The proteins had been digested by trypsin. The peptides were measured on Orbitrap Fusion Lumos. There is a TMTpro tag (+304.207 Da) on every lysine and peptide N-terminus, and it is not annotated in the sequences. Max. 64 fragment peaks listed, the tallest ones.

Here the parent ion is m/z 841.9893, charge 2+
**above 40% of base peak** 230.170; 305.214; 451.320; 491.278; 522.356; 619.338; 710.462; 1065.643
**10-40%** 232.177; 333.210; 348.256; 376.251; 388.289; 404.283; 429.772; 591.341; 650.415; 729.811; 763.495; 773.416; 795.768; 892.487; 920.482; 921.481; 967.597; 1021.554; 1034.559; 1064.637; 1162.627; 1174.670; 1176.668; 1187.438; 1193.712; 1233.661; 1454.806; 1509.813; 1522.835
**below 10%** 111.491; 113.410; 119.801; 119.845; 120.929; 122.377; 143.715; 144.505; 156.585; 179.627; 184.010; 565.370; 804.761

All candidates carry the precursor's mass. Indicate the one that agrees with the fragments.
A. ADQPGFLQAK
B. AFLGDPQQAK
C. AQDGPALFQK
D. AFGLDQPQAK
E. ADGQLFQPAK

A (ADQPGFLQAK). b and y ion matches: 11 for A, 4 for B, 5 for C, 4 for D and 4 for E.

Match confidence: firm
Peak labels: 305.214 tag ion | 348.256 a1 | 376.251 b1 | 451.320 y1 | 491.278 b2 | 522.356 y2 | 591.341 a3 | 619.338 b3 | 650.415 y3 | 763.495 y4 | 773.416 b5 | 892.487 a6 | 920.482 b6 | 967.597 y6 | 1064.637 y7